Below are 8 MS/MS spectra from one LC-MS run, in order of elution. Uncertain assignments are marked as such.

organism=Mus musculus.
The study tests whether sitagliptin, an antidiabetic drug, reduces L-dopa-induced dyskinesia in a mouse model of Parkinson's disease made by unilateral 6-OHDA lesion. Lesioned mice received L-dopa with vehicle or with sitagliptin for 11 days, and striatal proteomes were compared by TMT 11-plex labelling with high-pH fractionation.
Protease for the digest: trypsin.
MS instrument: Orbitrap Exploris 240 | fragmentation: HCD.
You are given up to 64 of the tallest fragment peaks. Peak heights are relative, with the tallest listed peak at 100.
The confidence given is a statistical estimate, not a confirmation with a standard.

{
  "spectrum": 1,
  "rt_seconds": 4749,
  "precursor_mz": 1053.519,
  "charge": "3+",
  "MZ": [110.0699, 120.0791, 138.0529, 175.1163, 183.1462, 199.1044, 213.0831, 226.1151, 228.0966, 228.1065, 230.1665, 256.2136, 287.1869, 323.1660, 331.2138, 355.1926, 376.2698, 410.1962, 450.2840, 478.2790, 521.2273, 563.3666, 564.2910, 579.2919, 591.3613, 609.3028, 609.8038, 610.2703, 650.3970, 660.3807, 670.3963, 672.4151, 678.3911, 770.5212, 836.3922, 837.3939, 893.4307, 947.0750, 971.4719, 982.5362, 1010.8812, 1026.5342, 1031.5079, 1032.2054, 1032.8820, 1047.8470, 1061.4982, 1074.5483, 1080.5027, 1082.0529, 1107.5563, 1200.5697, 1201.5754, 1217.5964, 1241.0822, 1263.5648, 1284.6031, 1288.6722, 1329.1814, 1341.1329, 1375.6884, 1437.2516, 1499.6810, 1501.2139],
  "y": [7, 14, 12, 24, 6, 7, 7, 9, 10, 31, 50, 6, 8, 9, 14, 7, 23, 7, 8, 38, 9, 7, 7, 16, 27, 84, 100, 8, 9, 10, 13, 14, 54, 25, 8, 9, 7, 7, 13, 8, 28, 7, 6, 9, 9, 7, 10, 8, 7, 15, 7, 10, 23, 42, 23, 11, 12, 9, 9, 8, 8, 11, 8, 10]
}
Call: (tmt)-TFLSPPQSEASPVASPDPQRQEWFAR isolated at M+1 (45%); else (tmt)-TFLSPPQ(deam)SEASPVASPDPQRQEWFAR (40%)
The 1 Da shift has two readings: isotope or deamidation.
Fragment matches (first sequence): 609.8038 y9²⁺ iso1, 609.3028 y9²⁺, 678.3911 b4, 230.1665 tag ion, 1217.5964 y9, 478.2790 b2, 591.3613 b3, 175.1163 y1, 1201.5754 y9-NH3 iso1, 579.2919 y4, 331.2138 b1, 120.0791 immonium F, 971.4719 y17²⁺, 1200.5697 y9-NH3, 660.3807 b4-H2O, 650.3970 a4, 323.1660 internal PPQ, 837.3939 y6 iso1, 1499.6810 y12-NH3, 610.2703 internal PPQSEA, 450.2840 a2, 982.5362 b7-H2O, 836.3922 y6, 563.3666 a3, 355.1926 internal ASPV, 410.1962 internal SPPQ

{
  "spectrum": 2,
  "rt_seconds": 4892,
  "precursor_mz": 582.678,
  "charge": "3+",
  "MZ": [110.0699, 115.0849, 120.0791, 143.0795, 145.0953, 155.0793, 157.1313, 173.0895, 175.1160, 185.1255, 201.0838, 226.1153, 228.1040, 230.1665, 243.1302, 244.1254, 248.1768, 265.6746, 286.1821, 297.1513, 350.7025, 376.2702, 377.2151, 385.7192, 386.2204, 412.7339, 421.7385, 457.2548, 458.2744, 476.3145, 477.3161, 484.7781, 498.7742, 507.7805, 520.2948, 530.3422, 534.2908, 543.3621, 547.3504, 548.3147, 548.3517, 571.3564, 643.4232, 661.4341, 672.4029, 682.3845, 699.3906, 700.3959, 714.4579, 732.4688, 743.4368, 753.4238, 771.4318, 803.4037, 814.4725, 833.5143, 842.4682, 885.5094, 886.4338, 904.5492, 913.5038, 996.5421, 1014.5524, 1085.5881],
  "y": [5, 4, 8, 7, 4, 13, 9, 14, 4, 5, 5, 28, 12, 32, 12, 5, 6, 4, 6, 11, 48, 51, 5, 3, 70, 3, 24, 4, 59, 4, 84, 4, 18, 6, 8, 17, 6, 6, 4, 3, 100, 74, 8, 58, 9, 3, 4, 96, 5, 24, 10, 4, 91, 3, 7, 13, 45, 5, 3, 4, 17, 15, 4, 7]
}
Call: (tmt)-K(succ)LEAAATALATK(tmt) (90%)
Matched intensity: 93%; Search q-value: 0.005
Fragment matches: 548.3517 y3, 700.3959 b3, 771.4318 b4, 477.3161 y2, 571.3564 b2, 386.2204 b4²⁺, 458.2744 b1, 661.4341 y4, 376.2702 y1, 350.7025 b3²⁺, 842.4682 b5, 230.1665 tag ion, 226.1153 internal AAT-H2O, 732.4688 y5, 421.7385 b5²⁺, 498.7742 b7-H2O²⁺, 913.5038 b6, 530.3422 y3-H2O, 996.5421 b7-H2O, 173.0895 internal AT, 155.0793 internal AT-H2O, 833.5143 y6, 243.1302 internal LE, 743.4368 a4, 672.4029 a3, 157.1313 internal AL-CO, 643.4232 y4-H2O, 143.0795 internal AA, 1085.5881 b8, 814.4725 a5, 543.3621 a2, 534.2908 b8-H2O²⁺, 507.7805 b7²⁺, 286.1821 b2²⁺, 201.0838 internal EA, 714.4579 y5-H2O, 377.2151 b4-H2O²⁺, 185.1255 internal AL, 244.1254 internal AAT, 885.5094 a6, 145.0953 internal AT-CO, 115.0849 internal AA-CO, 1014.5524 b7, 904.5492 y7, 753.4238 b4-H2O, 457.2548 b6²⁺, 265.6746 y3-H2O²⁺, 412.7339 b5-H2O²⁺, 682.3845 b3-H2O

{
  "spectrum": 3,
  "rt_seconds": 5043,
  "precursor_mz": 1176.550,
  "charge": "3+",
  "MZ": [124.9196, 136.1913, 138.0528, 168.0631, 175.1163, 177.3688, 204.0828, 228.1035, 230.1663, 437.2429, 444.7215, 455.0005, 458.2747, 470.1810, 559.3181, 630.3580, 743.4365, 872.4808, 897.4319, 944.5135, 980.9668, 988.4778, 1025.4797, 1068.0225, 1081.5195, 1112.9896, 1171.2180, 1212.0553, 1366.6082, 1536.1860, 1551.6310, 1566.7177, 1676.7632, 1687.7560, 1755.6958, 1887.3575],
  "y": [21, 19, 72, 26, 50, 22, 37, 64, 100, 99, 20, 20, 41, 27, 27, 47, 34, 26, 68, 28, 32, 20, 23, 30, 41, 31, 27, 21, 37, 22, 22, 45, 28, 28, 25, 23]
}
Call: (tmt)-VETALEAC(cam)SLPSSRN(deam)DSIPQEDFTPDVYR isolated at M+1 (85%)
Matched intensity: 51%
Fragment matches: 230.1663 tag ion, 437.2429 y3, 897.4319 y7, 175.1163 y1, 630.3580 b4, 1566.7177 y13, 458.2747 b2, 1366.6082 y11, 743.4365 b5, 980.9668 b16²⁺, 1676.7632 b28²⁺, 470.1810 internal PQED, 559.3181 b3, 872.4808 b6

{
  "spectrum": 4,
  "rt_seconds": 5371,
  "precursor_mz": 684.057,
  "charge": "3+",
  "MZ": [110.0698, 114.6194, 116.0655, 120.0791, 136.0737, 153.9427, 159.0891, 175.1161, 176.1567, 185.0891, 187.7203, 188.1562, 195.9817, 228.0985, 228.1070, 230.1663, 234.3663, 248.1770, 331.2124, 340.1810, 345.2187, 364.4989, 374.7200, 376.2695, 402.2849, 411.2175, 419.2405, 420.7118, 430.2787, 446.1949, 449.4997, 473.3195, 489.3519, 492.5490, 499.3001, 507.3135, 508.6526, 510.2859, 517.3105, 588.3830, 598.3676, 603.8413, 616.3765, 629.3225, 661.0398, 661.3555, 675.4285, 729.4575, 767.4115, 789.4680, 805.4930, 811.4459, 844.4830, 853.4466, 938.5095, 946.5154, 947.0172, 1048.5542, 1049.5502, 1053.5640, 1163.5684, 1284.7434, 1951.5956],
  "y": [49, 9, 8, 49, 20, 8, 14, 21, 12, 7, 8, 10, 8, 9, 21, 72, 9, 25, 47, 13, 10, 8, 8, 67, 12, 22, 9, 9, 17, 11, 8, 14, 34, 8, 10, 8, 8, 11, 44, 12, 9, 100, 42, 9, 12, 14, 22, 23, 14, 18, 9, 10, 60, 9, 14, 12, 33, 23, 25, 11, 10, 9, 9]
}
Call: (tmt)-TVSVLN(deam)GGFRNWLK(tmt) (90%)
Matched intensity: 53%
Fragment matches: 603.8413 y8²⁺, 230.1663 tag ion, 376.2695 y1, 844.4830 b6, 120.0791 immonium F, 331.2124 b1, 517.3105 b3, 616.3765 b4, 489.3519 y2, 729.4575 b5, 675.4285 y3, 789.4680 y4, 430.2787 b2, 661.3555 y9²⁺, 159.0891 immonium W, 588.3830 a4, 402.2849 a2, 499.3001 b3-H2O, 598.3676 b4-H2O

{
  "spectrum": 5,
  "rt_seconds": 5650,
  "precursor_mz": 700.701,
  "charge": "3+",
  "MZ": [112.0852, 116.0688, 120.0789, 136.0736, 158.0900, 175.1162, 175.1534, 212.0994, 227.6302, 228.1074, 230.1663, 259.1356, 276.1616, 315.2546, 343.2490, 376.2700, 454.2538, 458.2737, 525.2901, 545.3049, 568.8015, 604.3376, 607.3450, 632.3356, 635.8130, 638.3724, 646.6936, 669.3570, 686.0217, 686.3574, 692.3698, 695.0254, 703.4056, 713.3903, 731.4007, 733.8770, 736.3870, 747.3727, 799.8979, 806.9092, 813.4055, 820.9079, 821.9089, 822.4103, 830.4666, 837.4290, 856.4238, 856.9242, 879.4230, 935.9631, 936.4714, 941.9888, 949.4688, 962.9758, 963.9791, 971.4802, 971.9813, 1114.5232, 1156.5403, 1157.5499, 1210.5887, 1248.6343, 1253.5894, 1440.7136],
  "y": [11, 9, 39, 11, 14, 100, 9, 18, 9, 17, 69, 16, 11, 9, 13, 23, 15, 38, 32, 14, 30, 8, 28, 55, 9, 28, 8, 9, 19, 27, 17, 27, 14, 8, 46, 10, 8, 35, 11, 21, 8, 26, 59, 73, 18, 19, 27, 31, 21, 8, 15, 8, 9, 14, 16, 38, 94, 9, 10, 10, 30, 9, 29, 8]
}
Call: (tmt)-LDSSVVPNTVTEFAITR, carrying a sodium ion in place of a proton (+21.982 Da) at an undetermined site (90%)
Fragment matches: 175.1162 y1, 822.4103 y15²⁺ iso1, 230.1663 tag ion, 821.9089 y15²⁺, 632.3356 b4, 731.4007 b5, 120.0789 immonium F, 458.2737 b2, 1253.5894 y11-NH3, 607.3450 y5, 695.0254 precursor-NH3³⁺, 879.4230 y16²⁺, 830.4666 b6, 259.1356 y2-NH3, 703.4056 a5, 158.0900 y1-NH3, 545.3049 b3, 343.2490 b1, 276.1616 y2, 112.0852 immonium R-NH3, 1157.5499 y10-NH3 iso1, 1156.5403 y10-NH3, 315.2546 a1, 635.8130 y11²⁺, 604.3376 a4, 713.3903 b5-H2O

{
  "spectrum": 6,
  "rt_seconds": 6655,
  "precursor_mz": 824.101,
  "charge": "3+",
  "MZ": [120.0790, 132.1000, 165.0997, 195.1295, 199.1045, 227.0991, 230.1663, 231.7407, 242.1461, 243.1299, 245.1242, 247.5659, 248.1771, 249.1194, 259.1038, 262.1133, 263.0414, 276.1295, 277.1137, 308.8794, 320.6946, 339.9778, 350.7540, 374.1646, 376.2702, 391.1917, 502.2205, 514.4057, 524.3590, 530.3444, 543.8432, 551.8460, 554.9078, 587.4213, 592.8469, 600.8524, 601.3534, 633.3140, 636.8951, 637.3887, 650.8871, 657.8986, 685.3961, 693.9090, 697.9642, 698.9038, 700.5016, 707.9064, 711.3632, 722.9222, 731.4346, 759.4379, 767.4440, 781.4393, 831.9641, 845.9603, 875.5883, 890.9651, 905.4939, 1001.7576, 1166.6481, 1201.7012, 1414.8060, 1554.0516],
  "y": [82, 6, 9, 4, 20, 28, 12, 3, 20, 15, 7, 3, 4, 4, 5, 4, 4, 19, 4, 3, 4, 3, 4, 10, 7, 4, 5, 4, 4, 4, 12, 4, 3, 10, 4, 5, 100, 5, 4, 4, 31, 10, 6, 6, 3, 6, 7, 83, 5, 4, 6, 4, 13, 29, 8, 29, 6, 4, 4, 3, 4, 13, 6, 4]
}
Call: (tmt)-K(tmt)LTGK(succ)DVNFEFPEFQL (85%)
Matched intensity: 77%; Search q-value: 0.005
Fragment matches: 601.3534 b6²⁺, 707.9064 b8²⁺, 120.0790 immonium F, 650.8871 b7²⁺, 781.4393 b9²⁺, 845.9603 b10²⁺, 227.0991 internal PE, 199.1045 internal PE-CO, 242.1461 y2-H2O, 276.1295 internal FQ, 243.1299 y2-NH3, 1201.7012 b6, 543.8432 b5²⁺, 230.1663 tag ion, 374.1646 internal EFP, 587.4213 b1, 700.5016 b2, 245.1242 internal FP, 698.9038 b8-H2O²⁺, 132.1000 y1, 1414.8060 b8, 259.1038 internal FE-H2O, 633.3140 y5, 502.2205 internal PEFQ, 350.7540 b2²⁺, 277.1137 internal FE, 249.1194 internal FE-CO, 262.1133 internal NF

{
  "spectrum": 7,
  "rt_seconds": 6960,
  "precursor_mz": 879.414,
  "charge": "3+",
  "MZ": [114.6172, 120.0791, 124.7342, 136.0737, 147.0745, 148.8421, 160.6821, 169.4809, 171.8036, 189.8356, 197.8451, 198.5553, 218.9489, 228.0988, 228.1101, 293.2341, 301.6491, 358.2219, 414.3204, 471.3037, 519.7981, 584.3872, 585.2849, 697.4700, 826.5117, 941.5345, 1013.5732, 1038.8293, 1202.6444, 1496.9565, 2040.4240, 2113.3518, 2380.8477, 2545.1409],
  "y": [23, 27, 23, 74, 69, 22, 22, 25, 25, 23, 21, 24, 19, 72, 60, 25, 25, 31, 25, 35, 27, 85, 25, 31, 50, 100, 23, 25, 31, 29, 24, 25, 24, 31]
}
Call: (tmt)-QLIIEDPYYGNDSDFEVVYQ (90%)
Matched intensity: 42%; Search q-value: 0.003
Fragment matches: 941.5345 b6, 584.3872 b3, 136.0737 immonium Y, 147.0745 y1, 826.5117 b5, 471.3037 b2, 697.4700 b4, 358.2219 b1, 120.0791 immonium F

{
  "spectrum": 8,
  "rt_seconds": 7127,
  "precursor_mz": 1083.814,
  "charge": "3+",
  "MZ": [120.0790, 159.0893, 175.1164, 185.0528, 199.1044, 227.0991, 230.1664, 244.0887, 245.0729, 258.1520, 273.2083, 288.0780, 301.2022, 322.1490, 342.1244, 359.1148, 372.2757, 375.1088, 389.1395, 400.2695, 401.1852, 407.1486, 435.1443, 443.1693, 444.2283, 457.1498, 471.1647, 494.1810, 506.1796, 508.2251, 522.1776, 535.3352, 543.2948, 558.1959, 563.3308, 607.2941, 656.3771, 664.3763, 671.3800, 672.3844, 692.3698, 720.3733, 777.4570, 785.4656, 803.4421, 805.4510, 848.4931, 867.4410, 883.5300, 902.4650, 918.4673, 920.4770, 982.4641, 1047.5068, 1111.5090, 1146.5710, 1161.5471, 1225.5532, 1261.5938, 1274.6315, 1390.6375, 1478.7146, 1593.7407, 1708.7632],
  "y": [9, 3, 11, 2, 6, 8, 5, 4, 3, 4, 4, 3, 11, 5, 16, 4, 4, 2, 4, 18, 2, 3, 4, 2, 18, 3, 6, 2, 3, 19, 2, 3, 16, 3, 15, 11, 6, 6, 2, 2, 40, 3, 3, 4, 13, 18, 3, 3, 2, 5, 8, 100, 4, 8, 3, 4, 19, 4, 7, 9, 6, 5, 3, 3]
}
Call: (tmt)-AVYELDPEDESN(deam)N(deam)GFINEDFIVWM(ox)R (80%); else (tmt)-AVYELDPEDESNN(deam)GFINEDFIVWM(ox)R isolated at M+1 (5%)
The 1 Da shift has two readings: isotope or deamidation.
Fragment matches (first sequence): 920.4770 b6, 692.3698 b4, 1161.5471 y9-CH4SO, 508.2251 y3, 444.2283 y3-CH4SO, 805.4510 b5, 400.2695 b2, 342.1244 internal DPE, 543.2948 y4-CH4SO, 563.3308 b3, 803.4421 y6-CH4SO, 607.2941 y4, 175.1164 y1, 301.2022 b1, 120.0790 immonium F, 1274.6315 y10-CH4SO, 227.0991 internal PE, 1047.5068 y8-CH4SO, 918.4673 y7-CH4SO, 1261.5938 b9, 664.3763 a4, 199.1044 internal PE-CO, 1390.6375 b10, 471.1647 internal PEDE, 656.3771 y5-CH4SO, 322.1490 y2, 1478.7146 y12-CH4SO, 230.1664 tag ion, 902.4650 b6-H2O, 1146.5710 b8, 1225.5532 y9, 982.4641 y7, 372.2757 a2, 273.2083 a1, 258.1520 y2-CH4SO, 244.0887 internal NE, 435.1443 internal N(deam)N(deam)GF, 359.1148 internal NED, 457.1498 internal DPED, 777.4570 a5, 288.0780 internal N(deam)N(deam)G, 506.1796 internal NEDF, 720.3733 y5, 1593.7407 y13-CH4SO, 245.0729 internal ED, 867.4410 y6, 159.0893 immonium W, 1708.7632 y14-CH4SO, 535.3352 a3, 1111.5090 y8, 558.1959 internal PEDES, 375.1088 internal SN(deam)N(deam)G